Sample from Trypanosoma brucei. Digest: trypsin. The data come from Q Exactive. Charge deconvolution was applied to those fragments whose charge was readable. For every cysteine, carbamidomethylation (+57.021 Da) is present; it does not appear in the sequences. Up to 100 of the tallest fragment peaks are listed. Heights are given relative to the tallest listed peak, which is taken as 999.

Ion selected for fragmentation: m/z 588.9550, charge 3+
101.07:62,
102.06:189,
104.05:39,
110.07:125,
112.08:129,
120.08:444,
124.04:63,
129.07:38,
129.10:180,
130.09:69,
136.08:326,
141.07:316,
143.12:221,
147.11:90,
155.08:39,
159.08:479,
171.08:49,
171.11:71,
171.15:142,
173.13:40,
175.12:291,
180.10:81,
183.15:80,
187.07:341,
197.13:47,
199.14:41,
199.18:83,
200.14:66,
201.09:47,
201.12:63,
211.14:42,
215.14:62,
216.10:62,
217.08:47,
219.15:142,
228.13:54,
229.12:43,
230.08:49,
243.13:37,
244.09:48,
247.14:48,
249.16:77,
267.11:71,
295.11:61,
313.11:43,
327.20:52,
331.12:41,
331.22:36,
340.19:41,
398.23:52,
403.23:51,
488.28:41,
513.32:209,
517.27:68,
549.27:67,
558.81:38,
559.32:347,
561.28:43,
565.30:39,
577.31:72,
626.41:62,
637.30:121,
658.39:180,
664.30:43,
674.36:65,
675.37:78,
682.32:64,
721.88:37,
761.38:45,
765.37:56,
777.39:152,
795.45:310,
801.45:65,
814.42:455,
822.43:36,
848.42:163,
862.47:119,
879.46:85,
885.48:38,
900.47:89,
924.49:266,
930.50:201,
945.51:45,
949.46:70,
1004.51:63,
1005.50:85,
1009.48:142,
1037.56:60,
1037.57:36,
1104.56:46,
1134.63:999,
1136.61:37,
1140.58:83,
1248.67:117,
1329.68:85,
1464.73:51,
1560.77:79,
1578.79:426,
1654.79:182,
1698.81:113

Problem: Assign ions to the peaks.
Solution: y1 +R (175.12); y3 +VE (403.23); y5 +GV (559.32); y6 +V (658.39); y7 +H (795.45); y7(2+) (398.23); y8 +E (924.49); y9 +L (1037.57); y10 +P (1134.63); y11 +N (1248.67); y12(2+) +T (675.37); y15 +GGD (1578.79); b2 +GE (187.07); b3 +G (244.09); y10-H2O(2+) (558.81); y15-H2O (1560.77); a2 (159.08); a3 (216.10); GGD internal (230.08); DTN-H2O internal (313.11); DTN internal (331.12); PLE internal (340.19); imm E (102.06); imm H (110.07)

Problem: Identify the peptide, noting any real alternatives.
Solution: GEGGDTNPLEHVGVVER, probability 99%

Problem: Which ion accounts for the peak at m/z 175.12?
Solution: m/z 175.12 is y1: the last residue (R), charge 1+.

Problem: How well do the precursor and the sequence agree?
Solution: The mass error is -0.4 ppm, as the calculated m/z is 588.9552.